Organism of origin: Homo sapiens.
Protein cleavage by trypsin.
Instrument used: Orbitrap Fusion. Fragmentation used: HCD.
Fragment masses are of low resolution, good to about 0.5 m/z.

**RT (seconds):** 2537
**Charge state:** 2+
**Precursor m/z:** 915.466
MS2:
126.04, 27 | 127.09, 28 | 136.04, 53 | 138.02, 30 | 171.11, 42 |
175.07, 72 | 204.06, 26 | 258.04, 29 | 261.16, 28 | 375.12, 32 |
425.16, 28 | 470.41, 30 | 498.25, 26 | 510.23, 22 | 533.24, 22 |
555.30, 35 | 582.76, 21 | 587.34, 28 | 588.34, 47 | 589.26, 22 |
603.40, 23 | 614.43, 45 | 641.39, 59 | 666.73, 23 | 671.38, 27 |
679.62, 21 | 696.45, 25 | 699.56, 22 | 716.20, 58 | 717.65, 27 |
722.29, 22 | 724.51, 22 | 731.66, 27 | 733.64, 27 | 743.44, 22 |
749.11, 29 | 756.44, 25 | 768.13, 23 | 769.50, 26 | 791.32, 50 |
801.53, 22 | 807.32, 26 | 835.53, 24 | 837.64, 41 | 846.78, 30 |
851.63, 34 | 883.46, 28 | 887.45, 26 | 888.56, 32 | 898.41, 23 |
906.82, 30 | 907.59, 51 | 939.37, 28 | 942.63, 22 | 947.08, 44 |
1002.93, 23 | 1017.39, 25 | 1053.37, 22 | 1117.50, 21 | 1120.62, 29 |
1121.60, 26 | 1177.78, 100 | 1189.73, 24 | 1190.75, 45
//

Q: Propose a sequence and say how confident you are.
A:
- FIINDREVSDSEIHR, secure, 99%

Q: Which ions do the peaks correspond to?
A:
175.07 → y1 +R
425.16 → y3 +IH
641.39 → y5 +SE
756.44 → y6 +D
942.63 → y8 +VS
614.43 → y10^2 +RE
261.16 → b2 +FI
603.40 → b5 +IND
888.56 → b7 +RE
1189.73 → b10 +VSD
470.41 → b4-H2O
906.82 → parent-H2O^2